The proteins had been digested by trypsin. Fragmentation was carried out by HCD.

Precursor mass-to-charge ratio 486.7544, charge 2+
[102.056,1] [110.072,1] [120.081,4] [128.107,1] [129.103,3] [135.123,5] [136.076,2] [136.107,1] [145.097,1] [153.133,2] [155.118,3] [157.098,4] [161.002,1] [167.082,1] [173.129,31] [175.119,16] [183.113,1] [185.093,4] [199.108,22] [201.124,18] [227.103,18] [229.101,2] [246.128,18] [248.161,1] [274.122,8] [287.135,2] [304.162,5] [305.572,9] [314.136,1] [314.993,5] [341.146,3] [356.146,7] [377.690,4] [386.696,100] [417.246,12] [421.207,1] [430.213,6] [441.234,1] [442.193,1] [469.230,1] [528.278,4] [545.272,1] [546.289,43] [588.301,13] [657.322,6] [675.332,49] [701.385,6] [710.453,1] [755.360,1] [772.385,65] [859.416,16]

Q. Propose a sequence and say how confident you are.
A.
- ISPEEIER: 99%

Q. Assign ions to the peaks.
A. E immonium (102.056) | int. SP-CO (157.098) | int. SP-H2O (167.082) | a(2) (173.129) | y(1) (175.119) | b(2)-H2O (183.113) | int. SP (185.093) | int. PE-CO (199.108) | b(2) (201.124) | int. PE (227.103) | y(2)-NH3 (287.135) | y(2) (304.162) | int. SPE (314.136) | int. PEE (356.146) | y(6)-H2O++ (377.690) | y(6)++ (386.696) | y(3) (417.246) | y(7)-H2O++ (421.207) | y(7)++ (430.213) | int. PEEI (469.230) | y(4)-H2O (528.278) | y(4) (546.289) | y(5)-H2O (657.322) | y(5) (675.332) | y(6)-NH3 (755.360) | y(6) (772.385) | y(7) (859.416)

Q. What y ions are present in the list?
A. y1, y2, y3, y4, y5, y6 and y7.